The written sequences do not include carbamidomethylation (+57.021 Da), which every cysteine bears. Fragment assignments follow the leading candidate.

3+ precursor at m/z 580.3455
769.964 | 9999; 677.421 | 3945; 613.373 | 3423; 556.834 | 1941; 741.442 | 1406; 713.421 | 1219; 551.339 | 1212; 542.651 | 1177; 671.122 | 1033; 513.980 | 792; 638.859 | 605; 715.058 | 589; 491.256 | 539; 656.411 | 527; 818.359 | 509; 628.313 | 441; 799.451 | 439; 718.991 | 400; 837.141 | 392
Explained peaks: 556.834 is y10²⁺; 613.373 is y11²⁺; 677.421 is y12²⁺; 741.442 is y13²⁺; 769.964 is y14²⁺; 551.339 is y15³⁺
First choice: SLGQKLASRLNVRPSI (confidence 0.90)
Modified residues: none; Chemical formula: C75H135N25O22; Matched intensity: 72%; Bond coverage: 6 of 15; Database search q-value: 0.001; Residues the ladder does not order: A7-I16

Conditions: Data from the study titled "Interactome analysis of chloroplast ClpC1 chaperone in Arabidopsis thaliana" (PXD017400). Material from Arabidopsis thaliana was analysed. Conditions of this sample: material: rosette leaf, StrepTactin affinity eluate. Protease: trypsin. The instrument in this experiment was Q Exactive.